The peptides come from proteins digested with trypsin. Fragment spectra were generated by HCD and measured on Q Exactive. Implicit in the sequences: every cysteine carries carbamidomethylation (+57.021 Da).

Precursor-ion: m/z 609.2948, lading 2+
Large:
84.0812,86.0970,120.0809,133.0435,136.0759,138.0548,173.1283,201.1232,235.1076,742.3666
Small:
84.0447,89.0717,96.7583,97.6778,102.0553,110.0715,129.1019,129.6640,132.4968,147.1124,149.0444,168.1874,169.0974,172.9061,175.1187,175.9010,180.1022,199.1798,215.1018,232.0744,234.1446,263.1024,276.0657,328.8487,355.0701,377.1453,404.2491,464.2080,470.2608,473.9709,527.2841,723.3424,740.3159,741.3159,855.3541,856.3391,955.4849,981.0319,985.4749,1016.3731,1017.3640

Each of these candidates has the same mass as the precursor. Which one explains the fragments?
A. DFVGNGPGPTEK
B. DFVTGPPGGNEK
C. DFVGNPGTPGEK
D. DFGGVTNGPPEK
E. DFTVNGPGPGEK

Answer: D, DFGGVTNGPPEK.

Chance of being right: 0.99
Explained peaks: imm(E-H2O) (84.0447) | imm(K-NH3) (84.0812) | imm(E) (102.0553) | imm(F) (120.0809) | y1-H2O (129.1019) | y1 (147.1124) | a2 (235.1076) | b2 (263.1024) | b4 (377.1453) | y4 (470.2608) | y5 (527.2841) | y7 (742.3666) | y10 (955.4849)